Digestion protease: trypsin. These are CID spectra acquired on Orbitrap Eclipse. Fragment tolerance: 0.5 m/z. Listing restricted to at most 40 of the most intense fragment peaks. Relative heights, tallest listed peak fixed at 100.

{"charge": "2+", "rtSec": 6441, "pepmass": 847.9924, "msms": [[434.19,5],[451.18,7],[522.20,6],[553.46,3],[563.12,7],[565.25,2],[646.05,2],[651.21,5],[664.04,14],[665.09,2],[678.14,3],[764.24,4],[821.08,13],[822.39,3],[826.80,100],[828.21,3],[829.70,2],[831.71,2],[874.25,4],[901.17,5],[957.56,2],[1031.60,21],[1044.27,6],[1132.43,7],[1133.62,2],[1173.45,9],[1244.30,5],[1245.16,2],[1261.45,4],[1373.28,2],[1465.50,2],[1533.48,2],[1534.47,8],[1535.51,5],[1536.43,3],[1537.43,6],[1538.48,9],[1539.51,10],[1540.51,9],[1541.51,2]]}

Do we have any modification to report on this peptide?
Yes, namely a TMTpro tag on the N-terminus and a TMTpro tag on K10.

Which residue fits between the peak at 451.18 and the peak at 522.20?
A gap of 71.02 fits alanine (A), residue mass 71.04.

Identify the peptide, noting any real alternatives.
{"(+304.21)-EETPLGLEAK(+304.21)": "99%"}

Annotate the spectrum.
451.18 = y1, 522.20 = y2, 563.12 = b2, 646.05 = b3-18, 651.21 = y3, 664.04 = b3, 665.09 = b3 M+1, 764.24 = y4, 821.08 = y5, 874.25 = b5, 1031.60 = y7, 1044.27 = b7, 1132.43 = y8, 1133.62 = y8 M+1, 1173.45 = b8, 1244.30 = b9, 1245.16 = b9 M+1, 1261.45 = y9

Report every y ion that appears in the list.
y1, y2, y3, y4, y5, y7, y8 and y9.

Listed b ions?
b2, b3, b5, b7, b8 and b9.

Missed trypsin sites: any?
No.